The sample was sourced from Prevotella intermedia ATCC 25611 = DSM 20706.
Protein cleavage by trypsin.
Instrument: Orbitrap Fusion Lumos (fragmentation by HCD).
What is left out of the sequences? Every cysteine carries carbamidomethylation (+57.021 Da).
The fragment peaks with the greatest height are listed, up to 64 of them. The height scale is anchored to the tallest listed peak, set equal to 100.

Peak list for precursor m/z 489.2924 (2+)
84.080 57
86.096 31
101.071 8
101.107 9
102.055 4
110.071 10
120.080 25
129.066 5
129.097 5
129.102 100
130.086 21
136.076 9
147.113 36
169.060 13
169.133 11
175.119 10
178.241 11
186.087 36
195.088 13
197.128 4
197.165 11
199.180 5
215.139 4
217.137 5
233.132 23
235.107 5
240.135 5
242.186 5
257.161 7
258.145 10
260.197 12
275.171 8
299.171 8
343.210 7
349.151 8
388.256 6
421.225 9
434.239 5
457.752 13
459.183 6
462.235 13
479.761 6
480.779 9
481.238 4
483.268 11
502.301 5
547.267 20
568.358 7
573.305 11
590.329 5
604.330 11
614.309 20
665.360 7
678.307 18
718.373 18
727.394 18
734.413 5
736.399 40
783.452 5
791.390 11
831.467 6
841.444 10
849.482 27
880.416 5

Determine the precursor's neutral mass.
Computed: 976.570 Da. Method: (m/z − 1.00728) × 2.

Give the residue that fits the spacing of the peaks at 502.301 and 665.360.
That is a gap of 163.059, so it matches tyrosine (Y) (residue mass 163.063).

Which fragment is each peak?
147.11 is y(1) | 275.17 is y(2) | 388.26 is y(3) | 502.30 is y(4) | 665.36 is y(5) | 736.40 is y(6) | 849.48 is y(7) | 242.19 is b(2) | 590.33 is b(5) | 831.47 is b(7) | 129.10 is y(1)-H2O | 130.09 is y(1)-NH3 | 257.16 is y(2)-H2O | 258.15 is y(2)-NH3 | 573.31 is b(5)-NH3 | 101.11 is a(1) | 480.78 is precursor-NH3++ | 349.15 is internal AYN | 462.24 is internal LAYN | 84.08 is imm(K-NH3) | 86.10 is imm(L/I) | 101.07 is imm(Q) | 136.08 is imm(Y)

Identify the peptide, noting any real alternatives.
- KLAYNIQK (99%)

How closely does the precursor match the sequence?
The computed m/z is 489.2926; the error is therefore -0.3 ppm.

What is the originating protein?
Small ribosomal subunit protein bS6 (rpsF, A0A0H5BL28), residues 47 to 54.

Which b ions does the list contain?
b2, b5 and b7.

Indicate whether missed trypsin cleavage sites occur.
1, located after K1.